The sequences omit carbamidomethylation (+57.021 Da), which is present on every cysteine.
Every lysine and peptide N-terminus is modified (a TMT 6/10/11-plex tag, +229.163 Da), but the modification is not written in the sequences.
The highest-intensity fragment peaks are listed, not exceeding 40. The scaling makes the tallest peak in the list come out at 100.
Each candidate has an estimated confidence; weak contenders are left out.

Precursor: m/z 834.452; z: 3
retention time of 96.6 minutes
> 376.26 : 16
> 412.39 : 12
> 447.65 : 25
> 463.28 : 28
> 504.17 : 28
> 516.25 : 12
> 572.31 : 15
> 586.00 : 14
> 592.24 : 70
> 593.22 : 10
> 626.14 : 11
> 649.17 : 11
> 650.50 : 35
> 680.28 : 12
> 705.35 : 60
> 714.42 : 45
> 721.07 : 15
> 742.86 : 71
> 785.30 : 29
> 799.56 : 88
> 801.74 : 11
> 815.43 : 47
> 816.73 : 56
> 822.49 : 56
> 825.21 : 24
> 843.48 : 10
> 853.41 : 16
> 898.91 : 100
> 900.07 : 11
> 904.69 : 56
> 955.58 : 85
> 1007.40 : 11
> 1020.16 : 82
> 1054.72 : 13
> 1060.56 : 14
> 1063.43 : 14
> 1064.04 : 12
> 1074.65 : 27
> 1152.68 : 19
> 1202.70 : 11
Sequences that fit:
1) GGNVHEALYEQGLAQIESK (99%)
Monoisotopic mass: 2500.3327 Da
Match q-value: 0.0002
Protein: Uncharacterized protein (PAPYR_2241, A0ABQ8UPX5)
Residues: 689-707
Protein's organism: Paratrimastix pyriformis
Measured neutral mass: 2500.334 Da
Stretches of unproven order: G1-V4, A14-Q15
Ion assignments: 376.26 (y1), 412.39 (b6²⁺), 447.65 (b7²⁺), 463.28 (y2), 504.17 (b8²⁺), 586.00 (b9²⁺), 592.24 (y3), 593.22 (y3+i), 649.17 (y15³⁺), 650.50 (b10²⁺), 705.35 (y4), 714.42 (b11²⁺), 742.86 (b12²⁺), 799.56 (b13²⁺), 815.43 (y5-H2O), 898.91 (b15²⁺), 904.69 (y14²⁺), 955.58 (b16²⁺), 1007.40 (b8), 1020.16 (b17²⁺), 1054.72 (b18-H2O²⁺), 1063.43 (b18²⁺), 1074.65 (y8), 1202.70 (y9)

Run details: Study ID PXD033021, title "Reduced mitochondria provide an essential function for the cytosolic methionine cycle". Source organism: Paratrimastix pyriformis. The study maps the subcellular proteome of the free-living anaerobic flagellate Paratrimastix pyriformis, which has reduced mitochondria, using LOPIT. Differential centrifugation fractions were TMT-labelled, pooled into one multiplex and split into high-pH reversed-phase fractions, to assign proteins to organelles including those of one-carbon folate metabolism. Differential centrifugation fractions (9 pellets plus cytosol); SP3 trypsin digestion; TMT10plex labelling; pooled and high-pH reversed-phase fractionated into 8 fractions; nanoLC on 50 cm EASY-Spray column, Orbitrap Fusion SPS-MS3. Protease used: trypsin. The peptide ions were fragmented by CID; the mass spectrometer was Orbitrap Fusion. Fragment masses are of low resolution, good to about 0.5 m/z.